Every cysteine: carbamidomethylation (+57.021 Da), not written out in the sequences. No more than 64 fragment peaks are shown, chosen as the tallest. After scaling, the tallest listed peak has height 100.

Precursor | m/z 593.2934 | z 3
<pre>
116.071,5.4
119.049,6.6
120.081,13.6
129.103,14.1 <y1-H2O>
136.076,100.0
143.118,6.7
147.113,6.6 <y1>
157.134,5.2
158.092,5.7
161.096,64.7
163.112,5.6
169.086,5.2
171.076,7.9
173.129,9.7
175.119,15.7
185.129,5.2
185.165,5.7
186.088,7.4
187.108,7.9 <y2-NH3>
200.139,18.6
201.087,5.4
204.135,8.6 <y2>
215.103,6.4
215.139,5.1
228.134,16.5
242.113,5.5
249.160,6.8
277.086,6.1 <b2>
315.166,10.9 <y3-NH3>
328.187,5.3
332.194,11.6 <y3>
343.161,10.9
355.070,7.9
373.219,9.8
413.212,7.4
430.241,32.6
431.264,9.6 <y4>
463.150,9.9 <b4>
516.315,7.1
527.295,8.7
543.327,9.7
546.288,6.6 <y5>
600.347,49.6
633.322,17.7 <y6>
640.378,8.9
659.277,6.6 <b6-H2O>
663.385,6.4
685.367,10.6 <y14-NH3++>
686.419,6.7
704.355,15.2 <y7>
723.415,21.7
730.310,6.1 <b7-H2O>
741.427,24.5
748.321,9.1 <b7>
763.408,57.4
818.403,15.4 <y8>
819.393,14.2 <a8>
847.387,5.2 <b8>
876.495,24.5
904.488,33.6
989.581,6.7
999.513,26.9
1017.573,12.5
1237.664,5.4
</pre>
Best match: M[Oxidation]Q[Deamidated]DAITAVINASDVQGK
Assignment confidence: 99%
Close rivals: none close
Intensity explained: 21% | Cleavages seen: 12 of 16 | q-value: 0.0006 | Protein: Allophycocyanin beta chain (apcB, P06113) | Location: 1-17 | Organism: Synechococcus sp. | Residues whose order the peaks leave open: M1-Q2, D3-A4, I5-A7

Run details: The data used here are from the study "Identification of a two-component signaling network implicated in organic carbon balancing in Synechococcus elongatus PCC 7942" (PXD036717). The origin of the sample is Synechococcus elongatus PCC 7942 = FACHB-805. Sample details: strain: PCC 7942; material: cells; genotype: sucrose export strain (CscB-SPS); extract: streptavidin-enriched biotinylated proteins; comparison: ManS-APEX2 bait versus parent strain without fusion. The enzyme used for digestion was trypsin. The experiment used Q Exactive as its mass spectrometer. Multiply charged fragments may be listed at their singly charged m/z, since the data were charge-deconvoluted.